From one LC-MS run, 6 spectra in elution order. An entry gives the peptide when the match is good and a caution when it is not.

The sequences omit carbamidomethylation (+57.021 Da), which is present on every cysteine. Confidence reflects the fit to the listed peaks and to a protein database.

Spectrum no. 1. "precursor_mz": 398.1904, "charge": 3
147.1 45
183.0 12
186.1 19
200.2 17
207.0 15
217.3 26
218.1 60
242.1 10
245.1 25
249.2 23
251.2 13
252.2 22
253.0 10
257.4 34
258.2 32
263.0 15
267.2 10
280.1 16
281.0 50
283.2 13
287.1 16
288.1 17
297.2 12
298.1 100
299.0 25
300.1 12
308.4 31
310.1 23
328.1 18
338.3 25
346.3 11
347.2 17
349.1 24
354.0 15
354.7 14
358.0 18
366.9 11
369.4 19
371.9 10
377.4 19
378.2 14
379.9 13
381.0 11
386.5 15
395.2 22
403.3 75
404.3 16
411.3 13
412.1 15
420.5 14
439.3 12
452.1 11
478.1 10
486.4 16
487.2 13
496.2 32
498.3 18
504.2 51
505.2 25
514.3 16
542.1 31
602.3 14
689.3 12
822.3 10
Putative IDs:
1. CHPFFTGQAK (very strong, 98%)
Peak identities:
y1: 147.1
y2: 218.1
y3: 346.3
y4: 403.3
y5: 504.2
b2: 298.1
b3: 395.2
b4: 542.1
b5: 689.3
y2-H2O: 200.2
b2-H2O: 280.1
y4 isotope: 404.3

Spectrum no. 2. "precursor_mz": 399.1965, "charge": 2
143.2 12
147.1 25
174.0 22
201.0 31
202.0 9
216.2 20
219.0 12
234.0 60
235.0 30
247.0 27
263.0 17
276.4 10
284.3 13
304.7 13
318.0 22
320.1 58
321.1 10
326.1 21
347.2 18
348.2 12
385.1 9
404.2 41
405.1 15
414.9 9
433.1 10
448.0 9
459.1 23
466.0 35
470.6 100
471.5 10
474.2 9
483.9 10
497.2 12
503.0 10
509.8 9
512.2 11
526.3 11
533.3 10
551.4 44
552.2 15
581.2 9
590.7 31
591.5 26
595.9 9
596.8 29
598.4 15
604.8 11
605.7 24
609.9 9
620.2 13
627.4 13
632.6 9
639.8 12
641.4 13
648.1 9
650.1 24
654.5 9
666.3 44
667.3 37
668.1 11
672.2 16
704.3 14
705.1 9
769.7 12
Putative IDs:
1. MDFGLSK (very strong, 99%)
Peak identities:
y1: 147.1
y2: 234.0
y3: 347.2
y4: 404.2
y5: 551.4
y6: 666.3
b2: 247.0
y5-H2O: 533.3
b4-H2O: 433.1
a2: 219.0
y4 isotope: 405.1
y5 isotope: 552.2

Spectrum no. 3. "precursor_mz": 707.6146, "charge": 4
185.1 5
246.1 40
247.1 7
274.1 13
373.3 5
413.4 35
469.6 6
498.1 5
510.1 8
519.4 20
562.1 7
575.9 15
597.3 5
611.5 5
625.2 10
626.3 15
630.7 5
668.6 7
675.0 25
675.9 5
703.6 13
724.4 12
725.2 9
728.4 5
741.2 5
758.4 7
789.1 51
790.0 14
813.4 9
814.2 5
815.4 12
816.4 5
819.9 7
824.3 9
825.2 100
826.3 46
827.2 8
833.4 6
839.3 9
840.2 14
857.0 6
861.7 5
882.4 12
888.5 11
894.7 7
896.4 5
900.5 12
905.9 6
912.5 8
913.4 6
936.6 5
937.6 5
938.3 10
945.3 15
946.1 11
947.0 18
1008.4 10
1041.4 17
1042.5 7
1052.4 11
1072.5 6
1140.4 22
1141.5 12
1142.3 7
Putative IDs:
1. KIAADGEGASHLVVVEAQNLPTEHDAR (very strong, 99%)
Peak identities:
y2: 246.1
y4: 498.1
y6: 728.4
y7: 825.2
y7 2+: 413.4
y8: 938.3
y8 2+: 469.6
y9: 1052.4
y11 2+: 626.3
y18 2+: 1008.4
b9: 813.4
b11 2+: 519.4
b12 2+: 575.9
b13 2+: 625.2
b14 2+: 675.0
b16 2+: 789.1
b17 2+: 824.3
b18 2+: 888.5
b19 2+: 945.3
b10-H2O: 882.4
b15 2+ or b8-H2O: 724.4
b17-H2O 2+ or y23 3+: 815.4
y15 2+ or y24 3+: 839.3
b10 or y26 3+: 900.5
b9 isotope: 814.2
y7 isotope: 826.3

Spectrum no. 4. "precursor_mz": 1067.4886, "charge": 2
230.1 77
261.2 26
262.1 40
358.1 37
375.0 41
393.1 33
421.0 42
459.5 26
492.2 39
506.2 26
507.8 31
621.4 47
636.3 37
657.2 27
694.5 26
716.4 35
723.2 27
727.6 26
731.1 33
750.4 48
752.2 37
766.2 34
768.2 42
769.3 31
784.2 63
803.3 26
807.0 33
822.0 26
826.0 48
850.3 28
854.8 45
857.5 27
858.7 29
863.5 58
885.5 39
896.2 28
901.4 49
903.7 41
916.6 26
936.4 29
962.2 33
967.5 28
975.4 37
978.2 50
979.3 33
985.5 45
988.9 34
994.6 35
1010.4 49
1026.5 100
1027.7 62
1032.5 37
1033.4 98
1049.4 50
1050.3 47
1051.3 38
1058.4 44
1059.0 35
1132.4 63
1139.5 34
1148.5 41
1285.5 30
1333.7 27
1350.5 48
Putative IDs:
1. QTYMNFSNVADLNQSM[Oxidation]VR (very strong, 99%)
Peak identities:
y3: 421.0
y5: 636.3
y6: 750.4
y7: 863.5
y8: 978.2
y9: 1049.4
y10: 1148.5
b2: 230.1
b3: 393.1
b3-H2O: 375.0
b4-H2O: 506.2
b6-NH3: 768.2
precursor-H2O 2+: 1058.4
y8 isotope: 979.3

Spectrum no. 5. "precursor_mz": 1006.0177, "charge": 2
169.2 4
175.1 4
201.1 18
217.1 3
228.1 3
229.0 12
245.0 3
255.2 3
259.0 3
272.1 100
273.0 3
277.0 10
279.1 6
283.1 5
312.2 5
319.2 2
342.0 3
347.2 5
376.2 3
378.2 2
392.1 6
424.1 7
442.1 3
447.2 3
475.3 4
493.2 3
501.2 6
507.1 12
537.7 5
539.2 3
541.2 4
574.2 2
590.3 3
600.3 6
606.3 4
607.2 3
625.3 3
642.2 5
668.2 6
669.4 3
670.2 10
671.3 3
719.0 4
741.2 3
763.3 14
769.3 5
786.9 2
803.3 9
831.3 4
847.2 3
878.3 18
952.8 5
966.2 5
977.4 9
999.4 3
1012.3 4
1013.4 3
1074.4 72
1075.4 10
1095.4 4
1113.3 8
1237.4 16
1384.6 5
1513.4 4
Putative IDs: unassigned

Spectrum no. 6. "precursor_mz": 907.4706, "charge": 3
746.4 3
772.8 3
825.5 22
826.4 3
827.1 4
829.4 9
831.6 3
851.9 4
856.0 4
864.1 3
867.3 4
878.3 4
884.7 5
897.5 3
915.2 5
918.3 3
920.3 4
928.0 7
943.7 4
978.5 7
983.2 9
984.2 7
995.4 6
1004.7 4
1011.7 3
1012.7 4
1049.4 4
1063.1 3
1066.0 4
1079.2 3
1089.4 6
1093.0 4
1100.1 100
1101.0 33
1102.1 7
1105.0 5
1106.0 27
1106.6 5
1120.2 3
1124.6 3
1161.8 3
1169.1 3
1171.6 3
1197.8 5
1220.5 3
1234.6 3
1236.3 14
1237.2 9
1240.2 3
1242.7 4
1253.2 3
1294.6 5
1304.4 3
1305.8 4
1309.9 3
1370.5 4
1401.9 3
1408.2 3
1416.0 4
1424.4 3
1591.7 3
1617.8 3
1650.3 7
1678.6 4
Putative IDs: none found

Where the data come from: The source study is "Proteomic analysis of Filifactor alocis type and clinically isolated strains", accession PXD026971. The sample derives from Filifactor alocis. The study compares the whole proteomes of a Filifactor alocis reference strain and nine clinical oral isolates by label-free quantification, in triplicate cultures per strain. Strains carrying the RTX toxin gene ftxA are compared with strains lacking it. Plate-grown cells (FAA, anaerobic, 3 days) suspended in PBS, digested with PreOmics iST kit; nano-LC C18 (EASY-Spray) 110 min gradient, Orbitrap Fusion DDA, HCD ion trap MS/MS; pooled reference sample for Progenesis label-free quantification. The sample: material: cells; medium: fastidious anaerobe agar; time: 3 days; extract: tryptic digest (PreOmics iST). Digestion of the proteins employed trypsin. Acquisition details: instrument Orbitrap Fusion, fragmentation HCD. MS2 resolution: low (0.5 m/z tolerance).